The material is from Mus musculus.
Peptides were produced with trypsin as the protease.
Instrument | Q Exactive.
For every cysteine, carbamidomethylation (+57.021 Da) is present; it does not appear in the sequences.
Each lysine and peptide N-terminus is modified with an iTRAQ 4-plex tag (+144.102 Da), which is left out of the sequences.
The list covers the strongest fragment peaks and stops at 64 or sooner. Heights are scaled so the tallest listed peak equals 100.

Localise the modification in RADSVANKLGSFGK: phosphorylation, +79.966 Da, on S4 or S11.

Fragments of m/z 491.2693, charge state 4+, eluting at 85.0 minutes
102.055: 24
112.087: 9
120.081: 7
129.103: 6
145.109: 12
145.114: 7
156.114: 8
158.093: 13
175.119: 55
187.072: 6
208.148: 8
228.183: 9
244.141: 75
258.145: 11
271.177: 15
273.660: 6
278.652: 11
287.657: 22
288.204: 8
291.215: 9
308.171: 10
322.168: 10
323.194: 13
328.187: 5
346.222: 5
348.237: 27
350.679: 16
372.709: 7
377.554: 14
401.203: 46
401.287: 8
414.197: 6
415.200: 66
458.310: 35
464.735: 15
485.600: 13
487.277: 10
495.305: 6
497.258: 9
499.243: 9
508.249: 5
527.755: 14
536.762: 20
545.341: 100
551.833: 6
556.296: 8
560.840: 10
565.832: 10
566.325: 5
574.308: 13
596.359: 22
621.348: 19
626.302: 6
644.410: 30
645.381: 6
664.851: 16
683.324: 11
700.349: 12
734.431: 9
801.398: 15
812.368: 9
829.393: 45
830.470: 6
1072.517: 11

Looking at b4 2+ at 287.657, b8 3+ at 377.554 and b4 at 574.308, the match is with S11, not with S4. The modification is placed on S11, which gives RADSVANKLGS[Phospho]FGK.

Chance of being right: 99%
What each peak is: 244.141 (b3 2+); 348.237 (y2); 287.657 (b4 2+); 596.359 (y9-H3PO4 2+); 621.348 (y5-H3PO4); 377.554 (b8 3+); 574.308 (b4); 145.109 (intact tag); 278.652 (b4-H2O 2+); 258.145 (internal-SVA); 560.840 (y8-H3PO4 2+); 487.277 (b3); 565.832 (b8 2+); 112.087 (immonium R-NH3); 291.215 (y1); 734.431 (y6-H3PO4); 556.296 (b4-H2O); 120.081 (immonium F); 372.709 (b6 2+); 495.305 (y3); 328.187 (b5-H2O 2+)